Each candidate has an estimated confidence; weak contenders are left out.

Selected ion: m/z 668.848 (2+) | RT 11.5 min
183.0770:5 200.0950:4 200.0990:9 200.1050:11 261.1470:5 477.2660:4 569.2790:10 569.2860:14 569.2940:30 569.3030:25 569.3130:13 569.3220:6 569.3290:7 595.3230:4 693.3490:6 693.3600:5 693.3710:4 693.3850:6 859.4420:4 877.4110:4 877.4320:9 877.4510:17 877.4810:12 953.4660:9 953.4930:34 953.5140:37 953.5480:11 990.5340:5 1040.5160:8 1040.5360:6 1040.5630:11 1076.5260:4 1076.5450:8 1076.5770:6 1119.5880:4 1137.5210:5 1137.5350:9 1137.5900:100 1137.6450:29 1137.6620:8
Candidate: AQPSPARAPAELE
Assignment confidence: strong, 90%
Also possible: -
Modifications: none
Elemental formula: C57H93N17O20
Calculated monoisotopic mass: 1335.6783 Da
Intensity explained: 42%
Source protein: Phorbol-12-myristate-13-acetate-induced protein 1 (PMAIP1, Q13794)
Protein's organism: Homo sapiens
Order not shown by the fragments: A1-Q2, P5-E11
Assignments:
183.08 b2-17
200.11 b2
261.15 y2
477.27 y9(2+)
569.30 y11(2+)
595.32 b12(2+)
859.44 b9-17
953.51 y9
1040.54 y10
1076.55 b11
1119.59 y11-18
1137.59 y11

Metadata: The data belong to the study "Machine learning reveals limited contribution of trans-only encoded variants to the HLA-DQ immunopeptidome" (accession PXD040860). The material is from Homo sapiens. Sample conditions: run type: fraction series; strain: IHW09031; material: HLA-homozygous B lymphoblastoid cells; medium: RPMI with 15% fetal bovine serum and sodium pyruvate; extract: HLA-DQ-bound peptides (SPVL3 antibody affinity eluate); fraction: RP-HPLC fraction 17. The spectra come from peptides that were not subjected to protease digestion. MS used: TripleTOF 5600.